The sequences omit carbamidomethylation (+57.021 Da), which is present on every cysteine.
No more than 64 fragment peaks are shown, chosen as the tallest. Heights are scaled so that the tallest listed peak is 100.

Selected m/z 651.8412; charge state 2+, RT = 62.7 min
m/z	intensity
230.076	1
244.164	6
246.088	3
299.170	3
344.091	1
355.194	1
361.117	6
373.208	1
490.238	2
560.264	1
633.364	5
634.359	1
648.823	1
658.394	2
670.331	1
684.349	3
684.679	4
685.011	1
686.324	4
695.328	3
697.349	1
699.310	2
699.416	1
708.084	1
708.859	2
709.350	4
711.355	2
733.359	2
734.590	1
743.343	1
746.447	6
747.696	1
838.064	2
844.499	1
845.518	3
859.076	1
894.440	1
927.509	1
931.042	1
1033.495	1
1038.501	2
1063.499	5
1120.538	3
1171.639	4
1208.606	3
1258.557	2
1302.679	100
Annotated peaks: parent (1302.68), b3 (361.12), y6 (746.45), y2 (244.16), y5 (633.36), y10 (1171.64), y7 (845.52), b2 (246.09), y3 (373.21), y3-H2O (355.19), b6 (670.33), b3-NH3 (344.09)
Peptide: MNDPVIFLEPK
Confidence: 0.99
Not ruled out: none in contention
Mods: none; Elemental formula: C60H95N13O17S; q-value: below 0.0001; Residues the ladder does not order: F7-L8, P10-K11

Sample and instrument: Biological source: Cuniculiplasma divulgatum. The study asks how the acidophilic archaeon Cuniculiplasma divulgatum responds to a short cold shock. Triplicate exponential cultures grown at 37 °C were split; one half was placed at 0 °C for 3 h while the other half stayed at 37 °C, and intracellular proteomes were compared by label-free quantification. The protein sample was treated with trypsin for digestion.